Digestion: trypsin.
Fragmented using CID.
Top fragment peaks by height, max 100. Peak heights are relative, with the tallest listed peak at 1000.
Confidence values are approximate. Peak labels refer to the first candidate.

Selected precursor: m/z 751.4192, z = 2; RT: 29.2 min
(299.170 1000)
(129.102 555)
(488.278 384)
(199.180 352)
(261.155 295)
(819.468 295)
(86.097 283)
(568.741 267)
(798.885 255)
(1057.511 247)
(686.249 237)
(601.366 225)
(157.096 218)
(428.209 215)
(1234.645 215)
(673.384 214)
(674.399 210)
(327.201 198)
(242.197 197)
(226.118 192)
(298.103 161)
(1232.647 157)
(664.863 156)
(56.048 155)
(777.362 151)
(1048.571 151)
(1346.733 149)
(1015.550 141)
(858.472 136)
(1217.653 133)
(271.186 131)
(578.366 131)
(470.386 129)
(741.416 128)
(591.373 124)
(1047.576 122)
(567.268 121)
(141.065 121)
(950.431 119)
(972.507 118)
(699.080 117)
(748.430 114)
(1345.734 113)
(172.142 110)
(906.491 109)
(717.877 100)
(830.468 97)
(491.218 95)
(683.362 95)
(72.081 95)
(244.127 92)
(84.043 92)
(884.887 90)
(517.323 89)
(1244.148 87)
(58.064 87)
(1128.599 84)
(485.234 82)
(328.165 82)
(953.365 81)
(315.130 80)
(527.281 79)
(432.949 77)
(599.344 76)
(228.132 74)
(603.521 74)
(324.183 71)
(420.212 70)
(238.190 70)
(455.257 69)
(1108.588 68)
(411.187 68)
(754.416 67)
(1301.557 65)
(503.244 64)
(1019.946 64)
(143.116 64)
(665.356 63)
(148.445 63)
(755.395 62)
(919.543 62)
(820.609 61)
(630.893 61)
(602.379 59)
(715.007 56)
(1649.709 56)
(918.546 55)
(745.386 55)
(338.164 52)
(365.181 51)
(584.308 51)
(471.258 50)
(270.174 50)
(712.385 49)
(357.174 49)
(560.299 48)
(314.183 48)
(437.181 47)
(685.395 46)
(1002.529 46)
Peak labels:
261.155  y2
488.278  y4
601.366  y5
748.430  y6
819.468  y7
918.546  y8
1047.576  y9
1232.647  y11
1345.734  y12
673.384  y12^2+
157.096  b1
327.201  b3
455.257  b4
584.308  b5
683.362  b6
754.416  b7
1128.599  b10
244.127  y2-NH3
471.258  y4-NH3
664.863  y12-NH3^2+
567.268  b5-NH3
665.356  b6-H2O
129.102  a1
299.170  LGQ internal
315.130  GQE internal
357.174  QEV internal
428.209  LGQE internal
72.081  immonium V
84.043  immonium E-H2O
86.097  immonium L/I
919.543  y8 isotope
1048.571  y9 isotope
1346.733  y12 isotope
Assignment: [Carbamyl]-ILGQEVAFININK
Chance of being right: 85%
Lower-ranked matches: anything else 15%
Molecular formula: C68H112N18O20
Calculated monoisotopic mass: 1500.8300 Da
Precursor mass error: -4.1 ppm
Intensity explained: 45%
Bonds covered: 11 of 12
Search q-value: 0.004
Order not shown by the fragments: N12-K13